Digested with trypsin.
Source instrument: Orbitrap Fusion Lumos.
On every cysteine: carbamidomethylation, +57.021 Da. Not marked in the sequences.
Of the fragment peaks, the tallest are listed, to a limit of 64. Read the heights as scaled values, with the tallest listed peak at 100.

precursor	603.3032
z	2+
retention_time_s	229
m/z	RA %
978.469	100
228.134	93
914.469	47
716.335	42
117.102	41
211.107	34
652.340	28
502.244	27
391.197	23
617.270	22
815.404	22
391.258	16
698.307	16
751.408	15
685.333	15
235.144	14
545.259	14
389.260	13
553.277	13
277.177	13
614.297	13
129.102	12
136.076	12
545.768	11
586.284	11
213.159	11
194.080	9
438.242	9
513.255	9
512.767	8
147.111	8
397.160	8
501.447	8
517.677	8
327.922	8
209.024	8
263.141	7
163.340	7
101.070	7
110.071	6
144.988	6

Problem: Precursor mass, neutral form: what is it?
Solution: 1204.592 Da, the result of (m/z minus 1.00728) times 2.

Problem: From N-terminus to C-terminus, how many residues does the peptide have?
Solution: Number of residues: 10.

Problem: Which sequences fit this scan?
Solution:
1. VQYVVDHAM(+15.99)K, 0.99

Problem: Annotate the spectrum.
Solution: 101.070 (Q immonium) | 110.071 (H immonium) | 129.102 (y1-H2O) | 136.076 (Y immonium) | 147.111 (y1) | 211.107 (b2-NH3) | 228.134 (b2) | 235.144 (internal-YV-CO) | 263.141 (internal-YV) | 391.197 (b3) | 438.242 (y4-CH4SO) | 502.244 (y4) | 545.259 (y9-NH3++) | 617.270 (y5) | 652.340 (y6-CH4SO) | 716.335 (y6) | 751.408 (y7-CH4SO) | 815.404 (y7) | 914.469 (y8-CH4SO) | 978.469 (y8)